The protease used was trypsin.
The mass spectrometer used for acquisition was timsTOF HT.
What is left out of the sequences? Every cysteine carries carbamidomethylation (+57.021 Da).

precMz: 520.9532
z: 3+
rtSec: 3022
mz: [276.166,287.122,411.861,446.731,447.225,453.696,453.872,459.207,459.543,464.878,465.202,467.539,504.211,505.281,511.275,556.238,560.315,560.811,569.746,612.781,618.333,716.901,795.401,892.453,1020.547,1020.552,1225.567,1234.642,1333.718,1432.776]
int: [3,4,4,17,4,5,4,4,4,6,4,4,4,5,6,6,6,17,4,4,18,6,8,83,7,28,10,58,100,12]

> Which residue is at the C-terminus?
The residue is arginine (R).

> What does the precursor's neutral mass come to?
Taking the proton mass 1.00728 off the m/z and then multiplying by 3 gives 1559.838 Da.

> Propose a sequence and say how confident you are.
1) GAVVDVKPQYDITR	0.99

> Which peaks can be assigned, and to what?
m/z 276.166: y2
m/z 446.731: y7^2
m/z 504.211: internal-PQYD
m/z 560.315: y9^2
m/z 716.901: y12^2
m/z 795.401: y6
m/z 892.453: y7
m/z 1020.547: y8
m/z 1234.642: y10
m/z 1333.718: y11
m/z 1432.776: y12

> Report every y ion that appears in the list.
y2, y6, y7, y8, y9, y10, y11 and y12.

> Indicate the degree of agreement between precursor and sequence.
The m/z calculates to 520.9509, so the error is +4.5 ppm.